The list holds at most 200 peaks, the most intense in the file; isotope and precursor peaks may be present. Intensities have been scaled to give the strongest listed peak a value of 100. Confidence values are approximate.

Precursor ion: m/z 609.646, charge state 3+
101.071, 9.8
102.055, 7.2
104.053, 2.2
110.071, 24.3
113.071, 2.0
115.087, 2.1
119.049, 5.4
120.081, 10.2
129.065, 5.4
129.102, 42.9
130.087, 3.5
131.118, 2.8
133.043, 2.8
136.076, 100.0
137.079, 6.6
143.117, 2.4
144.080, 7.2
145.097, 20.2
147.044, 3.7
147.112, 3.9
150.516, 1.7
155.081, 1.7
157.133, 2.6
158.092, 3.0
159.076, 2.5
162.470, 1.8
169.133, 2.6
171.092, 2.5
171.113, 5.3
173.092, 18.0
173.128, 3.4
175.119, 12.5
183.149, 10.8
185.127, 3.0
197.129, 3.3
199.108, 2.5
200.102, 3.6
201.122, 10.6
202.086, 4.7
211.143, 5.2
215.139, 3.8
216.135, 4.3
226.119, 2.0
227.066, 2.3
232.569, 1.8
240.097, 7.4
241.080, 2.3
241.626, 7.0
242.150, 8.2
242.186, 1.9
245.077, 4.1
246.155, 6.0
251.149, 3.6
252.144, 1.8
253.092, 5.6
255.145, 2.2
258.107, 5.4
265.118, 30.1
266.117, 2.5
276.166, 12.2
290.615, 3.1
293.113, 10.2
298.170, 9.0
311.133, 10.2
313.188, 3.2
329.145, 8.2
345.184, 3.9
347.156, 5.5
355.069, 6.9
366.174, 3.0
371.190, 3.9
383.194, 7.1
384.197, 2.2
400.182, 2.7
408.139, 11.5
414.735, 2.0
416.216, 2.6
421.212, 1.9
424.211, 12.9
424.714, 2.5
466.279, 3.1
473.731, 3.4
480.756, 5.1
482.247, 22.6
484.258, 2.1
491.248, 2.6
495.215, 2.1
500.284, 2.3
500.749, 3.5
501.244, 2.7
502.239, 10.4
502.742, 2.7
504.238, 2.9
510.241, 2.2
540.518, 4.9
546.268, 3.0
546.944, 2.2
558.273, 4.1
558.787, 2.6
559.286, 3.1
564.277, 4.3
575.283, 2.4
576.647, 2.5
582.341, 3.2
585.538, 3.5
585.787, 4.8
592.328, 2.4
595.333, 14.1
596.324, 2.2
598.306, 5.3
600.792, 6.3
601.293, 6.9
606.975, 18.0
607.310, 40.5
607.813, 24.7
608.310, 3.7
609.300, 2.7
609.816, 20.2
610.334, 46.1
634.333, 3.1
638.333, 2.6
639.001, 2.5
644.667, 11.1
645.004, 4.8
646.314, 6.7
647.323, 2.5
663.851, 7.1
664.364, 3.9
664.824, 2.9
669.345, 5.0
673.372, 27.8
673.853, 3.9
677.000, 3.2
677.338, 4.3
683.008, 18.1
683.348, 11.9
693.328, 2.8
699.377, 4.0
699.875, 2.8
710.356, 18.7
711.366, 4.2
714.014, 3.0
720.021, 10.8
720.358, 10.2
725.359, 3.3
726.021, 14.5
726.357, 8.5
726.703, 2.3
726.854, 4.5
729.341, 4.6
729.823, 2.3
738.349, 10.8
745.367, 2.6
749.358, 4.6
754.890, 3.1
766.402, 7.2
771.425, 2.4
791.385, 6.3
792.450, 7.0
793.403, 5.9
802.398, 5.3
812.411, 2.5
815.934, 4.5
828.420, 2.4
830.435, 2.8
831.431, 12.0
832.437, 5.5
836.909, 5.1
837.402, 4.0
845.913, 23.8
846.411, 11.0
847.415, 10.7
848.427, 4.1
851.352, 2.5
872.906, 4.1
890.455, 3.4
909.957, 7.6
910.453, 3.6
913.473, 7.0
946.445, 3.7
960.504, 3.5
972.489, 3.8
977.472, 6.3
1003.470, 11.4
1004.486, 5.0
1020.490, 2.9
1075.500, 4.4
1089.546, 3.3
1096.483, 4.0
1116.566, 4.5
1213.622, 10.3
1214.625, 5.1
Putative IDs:
  TAEQALPLGN(deam)GKAAEEAR - very high, 99%
Mods: deamidation on N10; Molecular formula: C76H127N23O29; Calculated monoisotopic mass: 1825.9170 Da; Share of listed intensity explained: 20%; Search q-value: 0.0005; Protein match: Sodium- and chloride-dependent GABA transporter 3 (Slc6a11, P31650); Residues: 2-19; Organism: Mus musculus; Order not shown by the fragments: T1-A2, E3-Q4, G11-K12
What each peak is: imm Q at 101.07 | imm E at 102.06 | a2 at 145.10 | b2-H2O at 155.08 | y1-NH3 at 158.09 | b2 at 173.09 | y1 at 175.12 | y2 at 246.16 | y8++ at 416.22 | y9++ at 473.73 | y10++ at 502.24 | y10++ M+1 at 502.74 | y4 at 504.24 | y11++ at 558.79 | y11++ M+1 at 559.29 | y5 at 575.28 | y12-H2O++ at 598.31 | y12++ at 607.31 | y12++ M+1 at 607.81 | y12++ M+2 at 608.31 | y6 at 646.31 | y6 M+1 at 647.32 | y13++ at 663.85 | y14++ at 699.38 | y14++ M+1 at 699.88 | y15-NH3++ at 754.89 | b16++ at 791.39 | y8 at 831.43 | y8 M+1 at 832.44 | y9 at 946.45 | y10 at 1003.47 | y11 at 1116.57 | y12 at 1213.62 | y12 M+1 at 1214.63

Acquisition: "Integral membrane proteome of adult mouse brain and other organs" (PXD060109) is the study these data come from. The analysed material came from Mus musculus. Recorded for this sample: genotype: wild type; material: forebrain; extract: integral membrane fraction (carbonate-extracted); time: adult. The digestion used trypsin.